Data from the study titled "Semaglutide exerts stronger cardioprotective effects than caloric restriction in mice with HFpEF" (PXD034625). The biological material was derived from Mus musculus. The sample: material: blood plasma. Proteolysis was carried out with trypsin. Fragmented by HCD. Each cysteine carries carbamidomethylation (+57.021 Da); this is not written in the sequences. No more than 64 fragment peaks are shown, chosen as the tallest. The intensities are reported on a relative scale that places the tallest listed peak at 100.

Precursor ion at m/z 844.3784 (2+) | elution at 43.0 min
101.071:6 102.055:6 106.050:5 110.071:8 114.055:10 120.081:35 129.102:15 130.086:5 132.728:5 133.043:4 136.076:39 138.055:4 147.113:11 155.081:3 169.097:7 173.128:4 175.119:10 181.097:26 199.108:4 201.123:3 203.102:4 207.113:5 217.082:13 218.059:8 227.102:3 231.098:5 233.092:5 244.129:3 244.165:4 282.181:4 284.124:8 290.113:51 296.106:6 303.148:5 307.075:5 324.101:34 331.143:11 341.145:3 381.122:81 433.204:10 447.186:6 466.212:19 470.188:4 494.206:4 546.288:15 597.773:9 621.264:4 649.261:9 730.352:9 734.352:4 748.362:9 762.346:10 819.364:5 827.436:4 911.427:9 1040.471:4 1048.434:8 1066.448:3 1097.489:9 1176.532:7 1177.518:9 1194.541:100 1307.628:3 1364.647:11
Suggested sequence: YCGLPGEYW[Oxidation]LGNDK
Chance of being right: 0.90
Modifications: oxidation on W9
Theoretical neutral mass: 1686.7348 Da
Explained intensity: 65%
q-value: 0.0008
Protein's organism: Mus musculus
Order not fixed by the main ion series: Y1-C2, G11-D13
Marked peaks:
101.071 6 unassigned
102.055 6 imm(E)
106.050 5 unassigned
110.071 8 unassigned
114.055 10 unassigned
120.081 35 unassigned
129.102 15 y1-H2O
130.086 5 y1-NH3
132.728 5 unassigned
133.043 4 imm(C(cam))
136.076 39 imm(Y)
138.055 4 unassigned
147.113 11 y1
155.081 3 internal PG
169.097 7 unassigned
173.128 4 unassigned
175.119 10 unassigned
181.097 26 unassigned
199.108 4 unassigned
201.123 3 unassigned
203.102 4 unassigned
207.113 5 unassigned
217.082 13 unassigned
218.059 8 internal CG
227.102 3 unassigned
231.098 5 unassigned
233.092 5 unassigned
244.129 3 y2-H2O
244.165 4 unassigned
282.181 4 unassigned
284.124 8 internal PGE
290.113 51 unassigned
296.106 6 a2
303.148 5 unassigned
307.075 5 unassigned
324.101 34 b2
331.143 11 internal CGL
341.145 3 unassigned
381.122 81 b3
433.204 10 y4
447.186 6 internal PGEY
466.212 19 a4
470.188 4 unassigned
494.206 4 b4
546.288 15 y5
597.773 9 y10 2+
621.264 4 unassigned
649.261 9 internal PGEYW[Oxidation]
730.352 9 y6-H2O
734.352 4 unassigned
748.362 9 y6
762.346 10 internal PGEYW[Oxidation]L
819.364 5 unassigned
827.436 4 unassigned
911.427 9 y7
1040.471 4 y8
1048.434 8 unassigned
1066.448 3 unassigned
1097.489 9 y9
1176.532 7 y10-H2O
1177.518 9 y10-NH3
1194.541 100 y10
1307.628 3 y11
1364.647 11 y12